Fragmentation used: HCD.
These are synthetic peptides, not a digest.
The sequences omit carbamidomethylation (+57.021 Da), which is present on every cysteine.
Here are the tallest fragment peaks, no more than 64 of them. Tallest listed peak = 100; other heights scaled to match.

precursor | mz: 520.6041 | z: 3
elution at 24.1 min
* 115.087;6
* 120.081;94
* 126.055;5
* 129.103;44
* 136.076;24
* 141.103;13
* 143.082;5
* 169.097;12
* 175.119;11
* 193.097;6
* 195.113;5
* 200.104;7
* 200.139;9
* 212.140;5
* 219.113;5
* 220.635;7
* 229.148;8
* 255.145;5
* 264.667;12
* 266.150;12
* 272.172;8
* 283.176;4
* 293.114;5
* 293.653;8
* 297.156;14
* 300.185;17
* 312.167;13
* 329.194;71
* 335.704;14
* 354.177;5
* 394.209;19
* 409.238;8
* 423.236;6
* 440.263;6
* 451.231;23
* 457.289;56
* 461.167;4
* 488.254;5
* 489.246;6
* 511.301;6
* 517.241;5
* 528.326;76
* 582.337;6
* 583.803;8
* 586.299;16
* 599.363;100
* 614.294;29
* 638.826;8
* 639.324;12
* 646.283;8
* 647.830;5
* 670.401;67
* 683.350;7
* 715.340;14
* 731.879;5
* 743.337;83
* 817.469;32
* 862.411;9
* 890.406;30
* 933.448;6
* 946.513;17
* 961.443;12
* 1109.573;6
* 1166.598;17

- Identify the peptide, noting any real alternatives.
  * PPAQGYEFAAAKGPR: high

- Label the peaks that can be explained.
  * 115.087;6 [int AA-CO]
* 120.081;94 [imm. F]
* 126.055;5 [none]
* 129.103;44 [none]
* 136.076;24 [imm. Y]
* 141.103;13 [int PA-CO]
* 143.082;5 [int AA]
* 169.097;12 [int PA]
* 175.119;11 [y(1)]
* 193.097;6 [none]
* 195.113;5 [b(2)]
* 200.104;7 [int AQ]
* 200.139;9 [int AK]
* 212.140;5 [none]
* 219.113;5 [int FA]
* 220.635;7 [y(4)-NH3^2]
* 229.148;8 [y(4)^2]
* 255.145;5 [y(2)-NH3]
* 264.667;12 [y(5)^2]
* 266.150;12 [b(3)]
* 272.172;8 [y(2)]
* 283.176;4 [int KGP]
* 293.114;5 [int YE]
* 293.653;8 [none]
* 297.156;14 [int PAQ]
* 300.185;17 [y(6)^2]
* 312.167;13 [y(3)-NH3]
* 329.194;71 [y(3)]
* 335.704;14 [y(7)^2]
* 354.177;5 [int PAQG]
* 394.209;19 [b(4)]
* 409.238;8 [y(8)^2]
* 423.236;6 [a(5)]
* 440.263;6 [y(4)-NH3]
* 451.231;23 [b(5)]
* 457.289;56 [y(4)]
* 461.167;4 [none]
* 488.254;5 [y(14)^3]
* 489.246;6 [none]
* 511.301;6 [y(5)-NH3]
* 517.241;5 [int PAQGY]
* 528.326;76 [y(5)]
* 582.337;6 [y(6)-NH3]
* 583.803;8 [y(11)^2]
* 586.299;16 [a(6)]
* 599.363;100 [y(6)]
* 614.294;29 [b(6)]
* 638.826;8 [y(12)-H2O^2]
* 639.324;12 [y(12)-NH3^2]
* 646.283;8 [int PAQGYE]
* 647.830;5 [y(12)^2]
* 670.401;67 [y(7)]
* 683.350;7 [y(13)^2]
* 715.340;14 [a(7)]
* 731.879;5 [y(14)^2]
* 743.337;83 [b(7)]
* 817.469;32 [y(8)]
* 862.411;9 [a(8)]
* 890.406;30 [b(8)]
* 933.448;6 [a(9)]
* 946.513;17 [y(9)]
* 961.443;12 [b(9)]
* 1109.573;6 [y(10)]
* 1166.598;17 [y(11)]